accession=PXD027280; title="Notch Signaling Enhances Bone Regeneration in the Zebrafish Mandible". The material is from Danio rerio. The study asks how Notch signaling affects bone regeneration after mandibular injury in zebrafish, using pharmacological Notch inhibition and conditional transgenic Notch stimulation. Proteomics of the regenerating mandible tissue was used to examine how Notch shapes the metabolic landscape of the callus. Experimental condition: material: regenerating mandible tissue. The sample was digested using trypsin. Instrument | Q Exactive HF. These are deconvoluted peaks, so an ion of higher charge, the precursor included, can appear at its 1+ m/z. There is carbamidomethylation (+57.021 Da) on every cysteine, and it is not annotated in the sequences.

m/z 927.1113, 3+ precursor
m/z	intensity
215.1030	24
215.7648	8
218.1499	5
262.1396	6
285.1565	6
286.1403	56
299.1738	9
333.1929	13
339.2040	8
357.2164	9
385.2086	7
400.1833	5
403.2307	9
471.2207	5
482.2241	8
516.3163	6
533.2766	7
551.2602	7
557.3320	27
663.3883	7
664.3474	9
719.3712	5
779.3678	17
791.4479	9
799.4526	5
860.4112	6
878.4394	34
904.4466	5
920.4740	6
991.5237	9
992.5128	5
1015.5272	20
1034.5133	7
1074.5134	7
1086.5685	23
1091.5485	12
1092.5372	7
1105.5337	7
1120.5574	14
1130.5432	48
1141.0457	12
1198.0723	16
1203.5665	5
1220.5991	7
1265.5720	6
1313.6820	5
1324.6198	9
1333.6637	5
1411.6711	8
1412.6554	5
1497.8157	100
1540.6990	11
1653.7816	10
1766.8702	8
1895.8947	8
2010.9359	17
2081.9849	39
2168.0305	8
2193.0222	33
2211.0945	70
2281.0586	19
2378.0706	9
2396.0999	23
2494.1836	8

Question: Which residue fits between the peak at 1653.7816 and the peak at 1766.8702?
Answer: The two peaks differ by 113.0886; this matches leucine or isoleucine (L/I), residue mass 113.0841.

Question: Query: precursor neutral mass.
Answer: The m/z less the proton mass (1.00728), all multiplied by 3, is 2778.312 Da.

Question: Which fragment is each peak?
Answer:
| m/z | ion |
|---|---|
| 215.1030 | b2 |
| 285.1565 | int AVN |
| 286.1403 | b3 |
| 333.1929 | y2 |
| 357.2164 | a4 |
| 385.2086 | b4 |
| 400.1833 | int DAVN |
| 482.2241 | b5-NH3 |
| 533.2766 | y4 |
| 719.3712 | y6 |
| 904.4466 | y8 |
| 1074.5134 | b21++ |
| 1105.5337 | y20++ |
| 1130.5432 | y10 |
| 1141.0457 | y21++ |
| 1198.0723 | y22++ |
| 1324.6198 | y12 |
| 1411.6711 | y13 |
| 1540.6990 | y14 |
| 1653.7816 | y15 |
| 1766.8702 | y16 |
| 1895.8947 | y17 |
| 2010.9359 | y18 |
| 2081.9849 | y19 |
| 2193.0222 | y20-NH3 |
| 2281.0586 | y21 |
| 2378.0706 | y22-NH3 |
| 2494.1836 | y23 |

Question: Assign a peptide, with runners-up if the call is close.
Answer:
  VDAVNAQADELIESGHPENASVAEWK | 99%